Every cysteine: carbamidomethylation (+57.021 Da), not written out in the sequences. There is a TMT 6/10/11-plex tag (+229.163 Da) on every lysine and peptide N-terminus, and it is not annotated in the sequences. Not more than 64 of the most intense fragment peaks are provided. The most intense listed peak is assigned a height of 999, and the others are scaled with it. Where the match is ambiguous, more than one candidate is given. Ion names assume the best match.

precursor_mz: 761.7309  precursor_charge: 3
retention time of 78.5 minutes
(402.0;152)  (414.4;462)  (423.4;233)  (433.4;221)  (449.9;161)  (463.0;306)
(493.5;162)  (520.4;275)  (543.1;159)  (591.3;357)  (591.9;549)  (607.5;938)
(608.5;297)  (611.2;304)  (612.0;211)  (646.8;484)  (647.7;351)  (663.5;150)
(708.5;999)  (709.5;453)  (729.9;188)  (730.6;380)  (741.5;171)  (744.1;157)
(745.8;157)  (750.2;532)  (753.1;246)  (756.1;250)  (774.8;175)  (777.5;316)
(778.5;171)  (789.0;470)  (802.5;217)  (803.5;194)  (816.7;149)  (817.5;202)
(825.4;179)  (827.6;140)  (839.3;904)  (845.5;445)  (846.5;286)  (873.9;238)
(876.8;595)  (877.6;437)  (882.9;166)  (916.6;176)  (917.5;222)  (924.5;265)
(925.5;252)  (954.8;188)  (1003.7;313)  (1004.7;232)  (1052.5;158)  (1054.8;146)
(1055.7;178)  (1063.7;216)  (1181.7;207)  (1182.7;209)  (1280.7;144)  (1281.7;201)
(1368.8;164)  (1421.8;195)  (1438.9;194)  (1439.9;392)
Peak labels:
y2	433.4
y3	520.4
y4	607.5
y5	708.5
y6	845.5
y6^2	423.4
y7	916.6
y8	1003.7
b4	663.5
b5	777.5
b6	924.5
b7	1052.5
b8	1181.7
b8^2	591.3
b9	1280.7
b11	1438.9
b13^2	839.3
b16^2	954.8
y6-H2O	827.6
y8-H2O^2	493.5
b11-NH3	1421.8
p-H2O^3	756.1
y4 13C	608.5
y5 13C	709.5
b5 13C	778.5
y8 13C	1004.7
Likeliest peptide: FTNANFQEVSAHTSSGK
ID confidence: secure
Elemental formula: C94[13C]8H157N25[15N]2O32
Share of listed intensity explained: 45%
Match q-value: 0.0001
Protein's organism: Homo sapiens
Precursor neutral mass: 2282.171 Da
Order not shown by the fragments: F1-A4

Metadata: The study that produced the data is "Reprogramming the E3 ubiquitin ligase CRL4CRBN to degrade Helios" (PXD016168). The sample was sourced from Homo sapiens. Sample details: run type: fraction series; strain: Jurkat; material: cells; health: T-cell acute lymphoblastic leukemia cell line; time: 4 hours; tmt channels: vehicle (DMSO) x3, ALV1 1 µM, ALV2 1 µM; fraction: 19. Peptides were generated by digestion with trypsin. The mass spectrometer used was Orbitrap Fusion Lumos, with CID as the fragmentation method. The fragment scans are low resolution (about ±0.5 m/z).